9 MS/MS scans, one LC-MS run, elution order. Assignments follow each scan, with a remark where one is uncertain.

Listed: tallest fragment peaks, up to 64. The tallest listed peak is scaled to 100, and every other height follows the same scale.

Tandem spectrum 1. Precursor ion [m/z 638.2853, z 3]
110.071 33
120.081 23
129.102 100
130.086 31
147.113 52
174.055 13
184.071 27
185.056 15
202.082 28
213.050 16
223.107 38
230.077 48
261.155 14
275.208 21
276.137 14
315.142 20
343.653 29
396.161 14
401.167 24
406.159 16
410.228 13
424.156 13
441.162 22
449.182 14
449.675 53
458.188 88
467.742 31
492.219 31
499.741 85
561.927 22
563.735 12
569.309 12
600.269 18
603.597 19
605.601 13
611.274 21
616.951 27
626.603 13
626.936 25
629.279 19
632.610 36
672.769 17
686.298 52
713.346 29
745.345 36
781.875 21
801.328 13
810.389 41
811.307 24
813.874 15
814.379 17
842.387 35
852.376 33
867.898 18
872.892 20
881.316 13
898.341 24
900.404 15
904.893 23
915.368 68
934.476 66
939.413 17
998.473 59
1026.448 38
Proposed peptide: NDGHYRGDPNW(diox)FM(ox)KK
Certainty: 90%
Mods: dioxidation on W11 and oxidation on M13 | Bonds covered: 9 of 14 | Taxon: Homo sapiens | Order taken from the database: Y5-D8, P9-N10, F12-M13
Assignments: 110.071 (immonium H), 120.081 (immonium F), 129.102 (y1-H2O), 130.086 (y1-NH3), 147.113 (y1), 202.082 (a2), 213.050 (b2-NH3), 230.077 (b2), 275.208 (y2), 276.137 (internal M(ox)K), 396.161 (a4), 424.156 (b4), 449.182 (b8-H2O++), 449.675 (b8-NH3++), 458.188 (b8++), 467.742 (y7-CH4SO++), 492.219 (internal YRGD), 499.741 (y7++), 561.927 (y13+++), 563.735 (b10++), 569.309 (y4), 600.269 (y14+++), 616.951 (prec-CH4SO+++), 632.610 (prec-NH3+++), 672.769 (b11++), 713.346 (y11-CH4SO++), 745.345 (y11++), 781.875 (y12-CH4SO++), 810.389 (y13-CH4SO++), 811.307 (b13-NH3++), 813.874 (y12++), 814.379 (y12++ 13C), 842.387 (y13++), 898.341 (b8-NH3), 915.368 (b8), 934.476 (y7-CH4SO), 998.473 (y7)

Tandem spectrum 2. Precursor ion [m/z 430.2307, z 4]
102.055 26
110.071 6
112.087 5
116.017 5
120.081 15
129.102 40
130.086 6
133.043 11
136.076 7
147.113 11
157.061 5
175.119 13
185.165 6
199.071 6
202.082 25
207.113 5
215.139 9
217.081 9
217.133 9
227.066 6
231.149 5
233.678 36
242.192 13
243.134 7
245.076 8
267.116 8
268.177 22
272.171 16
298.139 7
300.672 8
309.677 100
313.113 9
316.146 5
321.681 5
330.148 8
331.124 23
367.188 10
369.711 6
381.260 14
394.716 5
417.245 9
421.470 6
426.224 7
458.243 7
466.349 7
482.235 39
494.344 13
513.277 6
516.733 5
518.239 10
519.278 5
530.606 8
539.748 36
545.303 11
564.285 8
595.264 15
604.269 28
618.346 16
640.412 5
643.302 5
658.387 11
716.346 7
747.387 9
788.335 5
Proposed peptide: KRLIEDTEDW(kyn)RPR
Certainty: 90%
Mods: oxidation to kynurenine on W10 | Bonds covered: 8 of 12 | Taxon: Homo sapiens | Order taken from the database: R2-I4, T7-E8, W10-R11
Assignments: 102.055 (immonium E), 112.087 (immonium R-NH3), 175.119 (y1), 199.071 (internal DT-H2O), 215.139 (internal IE-CO), 217.081 (internal DT), 227.066 (internal ED-H2O), 243.134 (internal IE), 245.076 (internal ED), 268.177 (b2-NH3), 272.171 (y2), 309.677 (y4++), 367.188 (y5++), 369.711 (b6-NH3++), 381.260 (b3-NH3), 482.235 (y7++), 494.344 (b4-NH3), 530.606 (y12+++), 539.748 (y8++), 595.264 (y9-H2O++), 604.269 (y9++), 618.346 (y4), 640.412 (b5), 716.346 (y5-NH3)

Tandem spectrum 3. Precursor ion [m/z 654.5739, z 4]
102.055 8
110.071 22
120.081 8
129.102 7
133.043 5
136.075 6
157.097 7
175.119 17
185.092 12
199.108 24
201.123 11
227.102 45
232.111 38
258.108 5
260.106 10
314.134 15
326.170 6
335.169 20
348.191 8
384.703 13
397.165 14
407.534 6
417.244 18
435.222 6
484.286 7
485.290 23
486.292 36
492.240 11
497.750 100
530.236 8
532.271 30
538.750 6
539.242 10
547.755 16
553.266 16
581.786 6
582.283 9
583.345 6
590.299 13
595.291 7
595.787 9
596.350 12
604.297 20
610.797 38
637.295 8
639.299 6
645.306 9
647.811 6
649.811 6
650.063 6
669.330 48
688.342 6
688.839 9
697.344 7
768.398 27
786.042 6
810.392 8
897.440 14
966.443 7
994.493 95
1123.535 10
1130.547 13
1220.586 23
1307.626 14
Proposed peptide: C(cam)VHGKGPTEQLVSPEPEVHDIER at M+2
Certainty: 99%
Mods: carbamidomethylation on C1 | Bonds covered: 17 of 22 | Taxon: Homo sapiens | Order taken from the database: C1-V2, G4-K5, P7-E9, I21-E22
Assignments: 102.055 (immonium E), 110.071 (immonium H), 133.043 (a1), 157.097 (internal SP-CO), 175.119 (y1), 185.092 (internal SP), 199.108 (internal PT), 227.102 (internal PE), 232.111 (a2), 258.108 (internal EQ), 260.106 (b2), 314.134 (internal SPE), 326.170 (internal PEV), 335.169 (y5++), 384.703 (y6++), 397.165 (b3), 407.534 (y10+++), 417.244 (y3), 497.750 (y8++), 532.271 (y4), 538.750 (b10-H2O++), 539.242 (b10-NH3++), 547.755 (b10++), 553.266 (y9-H2O++), 582.283 (b5), 595.291 (b11-H2O++), 595.787 (b11-NH3++), 604.297 (b11++), 610.797 (y10++), 639.299 (b6), 649.811 (prec-NH3++++), 650.063 (prec-NH3++++ 13C), 669.330 (y5), 688.342 (b13-H2O++), 688.839 (b13-NH3++), 697.344 (b13++), 768.398 (y6), 810.392 (b15++), 897.440 (y7), 966.443 (b9), 994.493 (y8), 1123.535 (y9), 1220.586 (y10), 1307.626 (y11)

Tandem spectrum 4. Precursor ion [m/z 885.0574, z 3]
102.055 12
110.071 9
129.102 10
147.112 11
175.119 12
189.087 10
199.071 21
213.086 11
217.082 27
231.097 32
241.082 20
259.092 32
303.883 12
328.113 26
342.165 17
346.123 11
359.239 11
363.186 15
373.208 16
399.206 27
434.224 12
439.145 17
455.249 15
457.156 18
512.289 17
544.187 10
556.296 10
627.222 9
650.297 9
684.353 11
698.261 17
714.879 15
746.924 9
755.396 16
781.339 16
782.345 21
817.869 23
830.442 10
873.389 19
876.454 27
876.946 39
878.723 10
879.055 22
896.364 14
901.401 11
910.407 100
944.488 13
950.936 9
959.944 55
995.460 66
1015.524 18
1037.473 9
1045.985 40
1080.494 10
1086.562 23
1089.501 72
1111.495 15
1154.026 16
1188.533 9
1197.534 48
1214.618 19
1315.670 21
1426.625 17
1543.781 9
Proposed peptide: EESESTAVGQAHSDISKDMSEASEK at M+1
Certainty: 99%
Mods: none | Bonds covered: 17 of 24 | Taxon: Homo sapiens | Order taken from the database: G9-Q10, S13-I15, S16-K17, S20-E21, S23-E24
Assignments: 102.055 (a1), 110.071 (immonium H), 129.102 (y1-H2O), 147.112 (y1), 189.087 (internal ST), 199.071 (internal ES-H2O), 217.082 (internal ES), 231.097 (a2), 241.082 (b2-H2O), 259.092 (b2), 328.113 (b3-H2O), 346.123 (b3), 363.186 (y3), 434.224 (y4), 457.156 (b4-H2O), 544.187 (b5-H2O), 650.297 (y6), 781.339 (y7), 782.345 (y14++), 817.869 (y15++), 873.389 (y16-NH3++), 878.723 (prec-H2O+++), 879.055 (prec-NH3+++), 896.364 (y8), 901.401 (y17-H2O++), 910.407 (y17++), 950.936 (y18-H2O++), 959.944 (y18++), 995.460 (y19++), 1037.473 (y20-NH3++), 1045.985 (y20++), 1080.494 (y21-H2O++), 1089.501 (y21++), 1111.495 (y10), 1154.026 (y22++), 1188.533 (y23-H2O++), 1197.534 (y23++), 1426.625 (y13)

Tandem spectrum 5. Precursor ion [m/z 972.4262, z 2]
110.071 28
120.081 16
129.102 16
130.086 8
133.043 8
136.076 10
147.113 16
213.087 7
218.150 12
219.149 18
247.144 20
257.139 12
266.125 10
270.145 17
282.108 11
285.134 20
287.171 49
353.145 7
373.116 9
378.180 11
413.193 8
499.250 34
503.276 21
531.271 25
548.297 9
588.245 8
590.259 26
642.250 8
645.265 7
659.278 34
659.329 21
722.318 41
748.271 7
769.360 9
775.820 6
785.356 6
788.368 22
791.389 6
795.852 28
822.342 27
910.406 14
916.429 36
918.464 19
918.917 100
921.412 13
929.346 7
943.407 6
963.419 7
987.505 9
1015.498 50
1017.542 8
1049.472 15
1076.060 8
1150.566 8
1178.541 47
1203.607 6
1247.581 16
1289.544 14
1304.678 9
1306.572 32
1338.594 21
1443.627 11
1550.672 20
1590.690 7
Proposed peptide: FVFHQEQVYC(cam)P(ox)DC(cam)AK
Certainty: 75%
Assignments: 110.071 (immonium H), 120.081 (immonium F), 129.102 (y1-H2O), 130.086 (y1-NH3), 133.043 (immonium C(cam)), 136.076 (immonium Y), 147.113 (y1), 218.150 (y2), 219.149 (a2), 247.144 (b2), 378.180 (y3), 413.193 (internal FHQ), 499.250 (b8-H2O++), 503.276 (a4), 531.271 (b4), 588.245 (y5-H2O), 659.329 (b5), 748.271 (y6-H2O), 775.820 (y12++), 788.368 (b6), 916.429 (b7), 929.346 (y7), 963.419 (prec-H2O++), 987.505 (a8), 1015.498 (b8), 1338.594 (b10)

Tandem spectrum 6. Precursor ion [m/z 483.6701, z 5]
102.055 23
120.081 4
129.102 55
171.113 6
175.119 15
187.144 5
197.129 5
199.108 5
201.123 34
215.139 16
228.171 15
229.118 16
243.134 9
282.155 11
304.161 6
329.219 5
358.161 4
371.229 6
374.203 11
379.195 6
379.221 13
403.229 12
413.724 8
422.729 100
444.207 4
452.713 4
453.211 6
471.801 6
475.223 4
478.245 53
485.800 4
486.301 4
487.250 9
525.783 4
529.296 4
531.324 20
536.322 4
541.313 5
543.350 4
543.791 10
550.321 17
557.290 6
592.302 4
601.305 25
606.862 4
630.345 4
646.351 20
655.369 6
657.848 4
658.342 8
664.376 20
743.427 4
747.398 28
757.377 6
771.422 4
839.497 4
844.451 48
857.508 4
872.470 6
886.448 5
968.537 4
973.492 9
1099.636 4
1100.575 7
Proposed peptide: ELVRKPYVLNDLEAEASLPEK at M+1
Certainty: 25%
Competing matches: ELVRKPYVNLDLEAEASLPEK at M+1, probability 10%
Assignments (first sequence): 102.055 (a1), 129.102 (y1-H2O), 201.123 (internal SL), 215.139 (a2), 229.118 (internal DL), 243.134 (b2), 358.161 (internal DLE), 413.724 (y8-H2O++), 422.729 (y8++), 478.245 (y9-H2O++), 486.301 (y4), 487.250 (y9++), 543.791 (y10++), 592.302 (y11-H2O++), 601.305 (y11++), 606.862 (b10++), 655.369 (b11-H2O++), 664.376 (b11++), 844.451 (y8), 973.492 (y9)

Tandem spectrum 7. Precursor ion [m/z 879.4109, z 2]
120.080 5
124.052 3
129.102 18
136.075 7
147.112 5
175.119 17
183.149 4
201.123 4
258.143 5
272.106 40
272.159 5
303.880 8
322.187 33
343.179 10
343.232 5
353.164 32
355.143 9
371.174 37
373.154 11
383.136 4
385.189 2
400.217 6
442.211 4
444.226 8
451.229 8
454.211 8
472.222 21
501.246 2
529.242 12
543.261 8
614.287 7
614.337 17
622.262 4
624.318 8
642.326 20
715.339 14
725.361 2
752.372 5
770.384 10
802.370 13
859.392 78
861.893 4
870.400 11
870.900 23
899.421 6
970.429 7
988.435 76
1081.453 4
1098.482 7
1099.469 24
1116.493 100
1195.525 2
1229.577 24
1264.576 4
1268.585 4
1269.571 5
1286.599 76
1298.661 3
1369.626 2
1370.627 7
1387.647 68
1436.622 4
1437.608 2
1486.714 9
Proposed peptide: C(pyrocam)KVTGLQEGSTYEFR
Certainty: 75%
Assignments: 120.080 (immonium F), 136.075 (immonium Y), 175.119 (y1), 201.123 (internal VT), 258.143 (internal VTG), 272.106 (b2), 272.159 (internal TGL), 322.187 (y2), 343.179 (a3), 353.164 (b3-H2O), 371.174 (b3), 400.217 (internal TGLQ), 444.226 (a4), 451.229 (y3), 454.211 (b4-H2O), 472.222 (b4), 501.246 (a5), 529.242 (b5), 614.287 (y4), 624.318 (b6-H2O), 642.326 (b6), 715.339 (y5), 752.372 (b7-H2O), 770.384 (b7), 802.370 (y6), 859.392 (y7), 870.400 (prec-H2O++), 870.900 (prec-NH3++), 899.421 (b8), 970.429 (y8-H2O), 988.435 (y8), 1098.482 (y9-H2O), 1099.469 (y9-NH3), 1116.493 (y9), 1229.577 (y10), 1268.585 (y11-H2O), 1269.571 (y11-NH3), 1286.599 (y11), 1369.626 (y12-H2O), 1370.627 (y12-NH3), 1387.647 (y12), 1436.622 (b13), 1486.714 (y13)

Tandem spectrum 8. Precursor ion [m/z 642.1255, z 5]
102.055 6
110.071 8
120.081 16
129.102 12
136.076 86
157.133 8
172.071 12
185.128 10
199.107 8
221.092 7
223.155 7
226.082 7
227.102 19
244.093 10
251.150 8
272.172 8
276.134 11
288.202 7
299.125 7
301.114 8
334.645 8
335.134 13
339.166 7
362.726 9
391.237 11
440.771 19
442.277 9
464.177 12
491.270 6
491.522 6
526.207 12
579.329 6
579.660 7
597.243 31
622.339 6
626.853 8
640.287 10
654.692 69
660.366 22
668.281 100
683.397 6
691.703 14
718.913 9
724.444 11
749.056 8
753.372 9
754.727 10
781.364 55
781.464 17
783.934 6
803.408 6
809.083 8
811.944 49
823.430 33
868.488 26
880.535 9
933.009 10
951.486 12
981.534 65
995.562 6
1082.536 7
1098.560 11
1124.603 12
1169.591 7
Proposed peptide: HIDC(cam)AAIYGNEPEIGEALKEDVGPGKAVPR at M+1
Certainty: 98%
Mods: carbamidomethylation on C4 | Bonds covered: 20 of 29 | Taxon: Homo sapiens | Order taken from the database: H1-I2, D3-C4, G9-E11, G15-E16, P24-K26, A27-V28, P29-R30
Assignments: 102.055 (immonium E), 110.071 (immonium H), 136.076 (immonium Y), 157.133 (internal AI-CO), 172.071 (internal GN), 185.128 (internal AI), 199.107 (internal EP-CO), 221.092 (internal YG), 223.155 (a2), 226.082 (internal NE-H2O), 227.102 (internal EP), 244.093 (internal NE), 251.150 (b2), 272.172 (y2), 299.125 (b5++), 301.114 (internal GNE), 334.645 (b6++), 335.134 (internal YGN), 362.726 (y7++), 391.237 (y8++), 440.771 (y9++), 442.277 (y4), 464.177 (internal YGNE), 526.207 (b4), 579.329 (y17+++), 579.660 (y17+++ 13C), 597.243 (b5), 622.339 (y18+++), 626.853 (y12++), 640.287 (a6), 654.692 (y19+++), 668.281 (b6), 683.397 (y13++), 718.913 (y14++), 724.444 (y7), 753.372 (a7), 754.727 (y22+++), 781.364 (b7), 781.464 (y8), 809.083 (y23+++), 811.944 (y16++), 868.488 (y17++), 880.535 (y9), 933.009 (y18++), 981.534 (y19++), 995.562 (y10), 1124.603 (y11)

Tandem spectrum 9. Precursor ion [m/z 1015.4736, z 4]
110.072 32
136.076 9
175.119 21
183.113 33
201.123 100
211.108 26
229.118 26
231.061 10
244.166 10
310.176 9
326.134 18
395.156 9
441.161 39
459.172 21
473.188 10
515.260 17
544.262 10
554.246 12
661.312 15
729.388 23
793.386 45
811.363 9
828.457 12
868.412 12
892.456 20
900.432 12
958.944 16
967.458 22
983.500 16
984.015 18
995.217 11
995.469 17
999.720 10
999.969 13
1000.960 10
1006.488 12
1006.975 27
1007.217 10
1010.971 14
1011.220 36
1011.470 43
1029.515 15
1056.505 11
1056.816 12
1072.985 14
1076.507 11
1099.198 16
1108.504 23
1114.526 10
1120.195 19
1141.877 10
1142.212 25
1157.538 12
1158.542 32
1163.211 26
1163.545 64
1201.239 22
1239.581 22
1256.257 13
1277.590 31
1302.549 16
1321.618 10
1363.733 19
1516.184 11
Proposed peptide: EVDDLEQW(diox)IAEREVVAGSHELGQDYEHVTM(ox)LQER
Certainty: 35%
Assignments: 110.072 (immonium H), 136.076 (immonium Y), 175.119 (y1), 201.123 (a2), 211.108 (b2-H2O), 229.118 (b2), 231.061 (internal DD), 326.134 (b3-H2O), 441.161 (b4-H2O), 459.172 (b4), 473.188 (internal DDLE), 515.260 (y8++), 554.246 (b5-H2O), 661.312 (y10++), 729.388 (y6-CH4SO), 793.386 (y6), 811.363 (y13++), 828.457 (y7-CH4SO), 892.456 (y7), 900.432 (y23+++), 1000.960 (y16++), 1010.971 (prec-H2O++++), 1011.220 (prec-NH3++++), 1011.470 (prec-NH3++++ 13C), 1029.515 (y8), 1072.985 (y18++), 1076.507 (y19-CH4SO++), 1108.504 (y19++), 1120.195 (y28+++), 1163.211 (y29+++), 1163.545 (y29+++ 13C), 1239.581 (b22-NH3++), 1277.590 (y32+++), 1321.618 (y10)

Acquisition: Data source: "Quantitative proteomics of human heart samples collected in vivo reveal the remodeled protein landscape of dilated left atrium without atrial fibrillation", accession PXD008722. Sample origin: Homo sapiens. Sample conditions: material: right atrium biopsy; clinical group: mitral valve regurgitation; fraction: 8. Enzyme: trypsin. MS/MS on Q Exactive, fragmentation by HCD.